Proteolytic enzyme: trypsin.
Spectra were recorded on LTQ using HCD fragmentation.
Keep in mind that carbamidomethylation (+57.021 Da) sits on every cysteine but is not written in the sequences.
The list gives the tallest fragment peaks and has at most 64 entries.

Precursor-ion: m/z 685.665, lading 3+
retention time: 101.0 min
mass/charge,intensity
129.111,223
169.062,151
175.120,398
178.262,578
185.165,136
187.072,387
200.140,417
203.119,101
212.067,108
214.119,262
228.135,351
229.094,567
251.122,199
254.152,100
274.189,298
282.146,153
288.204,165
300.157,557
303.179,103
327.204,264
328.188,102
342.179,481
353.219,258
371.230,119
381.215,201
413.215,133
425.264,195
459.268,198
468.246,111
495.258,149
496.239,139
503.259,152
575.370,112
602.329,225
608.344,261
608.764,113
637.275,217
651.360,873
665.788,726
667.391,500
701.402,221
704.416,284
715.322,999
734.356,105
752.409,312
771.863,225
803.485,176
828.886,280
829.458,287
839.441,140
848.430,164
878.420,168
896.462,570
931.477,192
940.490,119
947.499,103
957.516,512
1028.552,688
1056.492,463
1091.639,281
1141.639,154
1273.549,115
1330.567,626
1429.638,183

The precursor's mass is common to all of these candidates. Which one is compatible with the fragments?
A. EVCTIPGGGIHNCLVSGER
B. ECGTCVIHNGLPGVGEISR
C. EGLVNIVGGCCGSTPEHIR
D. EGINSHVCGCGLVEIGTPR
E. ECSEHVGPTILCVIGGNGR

C fits best. Matched b and y fragment ions: 1 for A, 1 for B, 20 for C, 4 for D and 1 for E.

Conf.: 99%
Assignments: y1 +R 175.120, y2 +I 288.204, y3 +H 425.264, y5 +PE 651.360, y6 +T 752.409, y7 +S 839.441, y8 +G 896.462, y9 +C 1056.492, y10++ +C 608.764, y11 +G 1273.549, y11++ 637.275, y12 +G 1330.567, y12++ 665.788, y13 +V 1429.638, y13++ 715.322, y14++ +I 771.863, y15++ +N 828.886, y16++ +V 878.420, b2 +EG 187.072, b3 +L 300.157, b2-H2O 169.062, b3-H2O 282.146, b4-H2O 381.215, b5-H2O 495.258, b5-NH3 496.239, b6-H2O 608.344, NI-CO internal 200.140, VN internal 214.119, NI internal 228.135, LVN internal 327.204